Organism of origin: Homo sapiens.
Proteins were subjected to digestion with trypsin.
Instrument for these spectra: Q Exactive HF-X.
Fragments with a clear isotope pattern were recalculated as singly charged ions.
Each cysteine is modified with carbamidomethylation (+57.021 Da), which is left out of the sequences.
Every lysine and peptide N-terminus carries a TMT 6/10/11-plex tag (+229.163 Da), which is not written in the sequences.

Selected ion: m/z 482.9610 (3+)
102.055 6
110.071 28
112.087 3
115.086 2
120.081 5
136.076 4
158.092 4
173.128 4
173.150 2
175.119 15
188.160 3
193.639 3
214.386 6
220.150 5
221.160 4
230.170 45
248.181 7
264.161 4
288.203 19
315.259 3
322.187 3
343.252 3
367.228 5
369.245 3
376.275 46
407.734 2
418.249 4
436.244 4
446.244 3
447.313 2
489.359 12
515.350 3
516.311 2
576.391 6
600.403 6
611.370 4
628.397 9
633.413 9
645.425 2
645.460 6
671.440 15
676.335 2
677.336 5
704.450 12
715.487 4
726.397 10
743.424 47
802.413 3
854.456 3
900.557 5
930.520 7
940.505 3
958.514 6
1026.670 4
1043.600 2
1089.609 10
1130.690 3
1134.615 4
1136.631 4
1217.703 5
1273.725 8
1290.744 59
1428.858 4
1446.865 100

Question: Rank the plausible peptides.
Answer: RLEN[+0.9840]AGSLK
Chance of being right: 99%
Competing matches: none close

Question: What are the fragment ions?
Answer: precursor 1446.87 | b4 743.42 | y1 376.28 | cleaved tag 230.17 | y2 489.36 | y5 704.45 | b4-NH3 726.40 | y4 633.41 | b3 628.40 | a7 930.52 | b7 958.51 | a3 600.40 | y3 576.39 | E immonium 102.06 | b6++ 436.24 | b3-NH3 611.37 | b7-H2O 940.51 | b1++ 193.64 | b6-NH3 854.46 | R-NH3 immonium 112.09 | y8-H2O 1043.60 | b5++ 407.73

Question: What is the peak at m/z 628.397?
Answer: m/z 628.397 is identified as b3, representing the first 3 residues (RLE), charge 1+.

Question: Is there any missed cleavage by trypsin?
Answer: Uncut after R1; total 1.

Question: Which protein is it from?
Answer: Myosin light chain kinase, smooth muscle (MYLK, Q15746), residues 1611 to 1619.

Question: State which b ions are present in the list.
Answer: b1, b3, b4, b5, b6 and b7.